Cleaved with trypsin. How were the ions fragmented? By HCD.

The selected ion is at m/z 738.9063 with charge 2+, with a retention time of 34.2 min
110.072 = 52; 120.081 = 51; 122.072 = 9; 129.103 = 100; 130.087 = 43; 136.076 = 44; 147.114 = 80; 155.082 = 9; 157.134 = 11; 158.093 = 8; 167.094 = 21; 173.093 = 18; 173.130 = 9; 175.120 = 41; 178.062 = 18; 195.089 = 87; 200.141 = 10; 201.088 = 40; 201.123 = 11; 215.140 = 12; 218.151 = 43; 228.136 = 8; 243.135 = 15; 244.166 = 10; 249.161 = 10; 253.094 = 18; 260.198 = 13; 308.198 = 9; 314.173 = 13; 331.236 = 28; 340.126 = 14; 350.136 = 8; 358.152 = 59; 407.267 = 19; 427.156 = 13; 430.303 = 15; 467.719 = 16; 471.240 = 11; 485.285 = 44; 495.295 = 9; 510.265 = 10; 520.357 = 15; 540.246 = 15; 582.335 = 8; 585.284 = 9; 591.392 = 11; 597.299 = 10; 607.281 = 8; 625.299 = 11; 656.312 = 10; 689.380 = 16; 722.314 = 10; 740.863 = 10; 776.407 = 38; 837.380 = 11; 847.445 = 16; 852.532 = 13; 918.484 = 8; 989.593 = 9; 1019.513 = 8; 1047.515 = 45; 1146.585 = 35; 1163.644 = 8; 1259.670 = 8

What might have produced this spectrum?
AELSSHDPPIVLAK (very strong)

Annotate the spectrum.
[(110.072, "immonium H"), (129.103, "y1-H2O"), (130.087, "y1-NH3"), (147.114, "y1"), (173.093, "a2"), (200.141, "y2-H2O"), (201.088, "b2"), (201.123, "y2-NH3"), (218.151, "y2"), (308.198, "int(PPI)"), (314.173, "b3"), (331.236, "y3"), (340.126, "int(SHD)"), (407.267, "int(PPIV)"), (430.303, "y4"), (467.719, "b9++"), (495.295, "y9++"), (591.392, "int(PPIVLA)"), (597.299, "a6"), (607.281, "b6-H2O"), (625.299, "b6"), (722.314, "b7-H2O"), (837.380, "b8"), (1047.515, "b10"), (1146.585, "b11"), (1163.644, "y11"), (1259.670, "b12")]

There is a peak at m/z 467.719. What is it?
At m/z 467.719: b9++, corresponding to the first 9 residues (AELSSHDPP), charge 2+.